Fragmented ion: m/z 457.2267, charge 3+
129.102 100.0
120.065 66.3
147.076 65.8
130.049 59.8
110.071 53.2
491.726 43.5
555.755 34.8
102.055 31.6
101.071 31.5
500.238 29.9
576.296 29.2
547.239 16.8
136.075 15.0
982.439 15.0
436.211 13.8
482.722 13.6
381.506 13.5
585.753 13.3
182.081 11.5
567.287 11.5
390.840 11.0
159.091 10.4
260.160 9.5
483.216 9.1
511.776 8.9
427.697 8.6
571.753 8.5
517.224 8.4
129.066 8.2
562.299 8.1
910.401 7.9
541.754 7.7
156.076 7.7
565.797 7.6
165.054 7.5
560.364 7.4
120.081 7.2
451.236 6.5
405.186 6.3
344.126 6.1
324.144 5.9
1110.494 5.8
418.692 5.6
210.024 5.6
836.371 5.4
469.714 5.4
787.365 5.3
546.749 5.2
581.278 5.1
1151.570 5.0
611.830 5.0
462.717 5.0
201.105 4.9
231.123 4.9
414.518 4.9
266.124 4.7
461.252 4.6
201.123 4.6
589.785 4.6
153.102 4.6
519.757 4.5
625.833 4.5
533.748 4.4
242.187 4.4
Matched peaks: 147.076 is y(1)+ | 260.160 is y(2)+ | 324.144 is b(2)+ | 427.697 is b(7)++ | 982.439 is b(8)+ | 491.726 is b(8)++ | 1110.494 is b(9)+ | 555.755 is b(9)++ | 129.066 is y(1)-H2O+ | 130.049 is y(1)-NH3+ | 836.371 is b(7)-H2O+ | 418.692 is b(7)-H2O++ | 482.722 is b(8)-H2O++ | 483.216 is b(8)-NH3++ | 546.749 is b(9)-H2O++ | 547.239 is b(9)-NH3++ | 101.071 is imm. Q | 102.055 is imm. E | 110.071 is imm. H | 159.091 is imm. W
Likeliest peptide: WHREGSTQQLQ (99%)
Elemental formula: C58H88N20O19
Calculated monoisotopic mass: 1368.6535 Da
Precursor error: +3.5 ppm
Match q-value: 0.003
Protein match: RNA-binding protein 26 (RBM26, Q5T8P6)
Position in protein: 603-613
Species: Homo sapiens
Termini: one end was not made by the enzyme

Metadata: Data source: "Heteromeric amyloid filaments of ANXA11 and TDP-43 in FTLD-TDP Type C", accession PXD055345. The biological source of the sample is Homo sapiens. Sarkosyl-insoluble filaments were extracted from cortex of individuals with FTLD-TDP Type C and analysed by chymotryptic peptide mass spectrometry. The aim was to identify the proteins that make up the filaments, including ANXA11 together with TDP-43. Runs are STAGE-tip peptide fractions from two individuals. Sample details: material: prefrontal cortex, sarkosyl-insoluble filament extract; clinical group: FTLD-TDP type C; extract: sarkosyl-insoluble, chymotrypsin digest; fraction: 2. Proteins were proteolysed with chymotrypsin. Mass spectrometer: Q Exactive Plus. Fragmentation method: HCD.